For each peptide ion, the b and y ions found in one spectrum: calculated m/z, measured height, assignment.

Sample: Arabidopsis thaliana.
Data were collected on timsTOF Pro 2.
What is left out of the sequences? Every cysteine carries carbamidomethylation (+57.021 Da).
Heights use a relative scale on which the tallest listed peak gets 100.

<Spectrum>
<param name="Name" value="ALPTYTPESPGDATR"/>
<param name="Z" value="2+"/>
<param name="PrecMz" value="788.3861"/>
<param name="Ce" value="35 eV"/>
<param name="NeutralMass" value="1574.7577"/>
<msms>
<peak mz="383.229" intensity="47" assignment="b4"/>
<peak mz="647.340" intensity="94" assignment="b6"/>
<peak mz="703.337" intensity="73" assignment="y7"/>
<peak mz="873.435" intensity="100" assignment="b8"/>
<peak mz="929.432" intensity="51" assignment="y9"/>
<peak mz="1030.480" intensity="50" assignment="y10"/>
<peak mz="1193.543" intensity="62" assignment="y11"/>
<peak mz="1294.591" intensity="61" assignment="y12"/>
</msms>
</Spectrum>

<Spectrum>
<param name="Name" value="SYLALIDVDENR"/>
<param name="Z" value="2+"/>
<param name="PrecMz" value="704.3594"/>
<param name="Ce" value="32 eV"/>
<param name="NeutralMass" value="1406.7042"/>
<msms>
<peak mz="251.103" intensity="79" assignment="b2"/>
<peak mz="364.187" intensity="77" assignment="b3"/>
<peak mz="418.204" intensity="100" assignment="y3"/>
<peak mz="435.224" intensity="62" assignment="b4"/>
<peak mz="533.231" intensity="78" assignment="y4"/>
<peak mz="747.327" intensity="45" assignment="y6"/>
<peak mz="860.411" intensity="66" assignment="y7"/>
<peak mz="973.495" intensity="49" assignment="y8"/>
<peak mz="1044.532" intensity="63" assignment="y9"/>
</msms>
</Spectrum>

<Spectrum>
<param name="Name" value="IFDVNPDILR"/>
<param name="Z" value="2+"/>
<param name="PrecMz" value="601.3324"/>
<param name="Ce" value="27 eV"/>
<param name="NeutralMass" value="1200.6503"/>
<msms>
<peak mz="376.187" intensity="60" assignment="b3"/>
<peak mz="589.298" intensity="27" assignment="b5"/>
<peak mz="613.367" intensity="58" assignment="y5"/>
<peak mz="686.351" intensity="100" assignment="b6"/>
<peak mz="727.410" intensity="37" assignment="y6"/>
<peak mz="826.478" intensity="31" assignment="y7"/>
<peak mz="914.462" intensity="33" assignment="b8"/>
<peak mz="941.505" intensity="68" assignment="y8"/>
<peak mz="1088.573" intensity="72" assignment="y9"/>
</msms>
</Spectrum>

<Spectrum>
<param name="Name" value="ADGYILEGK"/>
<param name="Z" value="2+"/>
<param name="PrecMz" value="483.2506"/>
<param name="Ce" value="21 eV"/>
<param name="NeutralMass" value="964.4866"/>
<msms>
<peak mz="244.093" intensity="95" assignment="b3"/>
<peak mz="407.156" intensity="47" assignment="b4"/>
<peak mz="446.261" intensity="56" assignment="y4"/>
<peak mz="520.240" intensity="100" assignment="b5"/>
<peak mz="559.345" intensity="63" assignment="y5"/>
<peak mz="722.408" intensity="63" assignment="y6"/>
<peak mz="779.430" intensity="40" assignment="y7"/>
<peak mz="894.457" intensity="50" assignment="y8"/>
</msms>
</Spectrum>

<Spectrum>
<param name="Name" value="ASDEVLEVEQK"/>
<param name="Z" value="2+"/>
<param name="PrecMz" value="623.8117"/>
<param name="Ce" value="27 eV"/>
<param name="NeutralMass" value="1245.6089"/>
<msms>
<peak mz="274.103" intensity="43" assignment="b3"/>
<peak mz="403.146" intensity="60" assignment="b4"/>
<peak mz="404.214" intensity="70" assignment="y3"/>
<peak mz="503.282" intensity="100" assignment="y4"/>
<peak mz="615.298" intensity="88" assignment="b6"/>
<peak mz="632.325" intensity="62" assignment="y5"/>
<peak mz="744.341" intensity="76" assignment="b7"/>
<peak mz="745.409" intensity="63" assignment="y6"/>
<peak mz="843.409" intensity="91" assignment="b8"/>
<peak mz="844.477" intensity="90" assignment="y7"/>
<peak mz="973.520" intensity="72" assignment="y8"/>
</msms>
</Spectrum>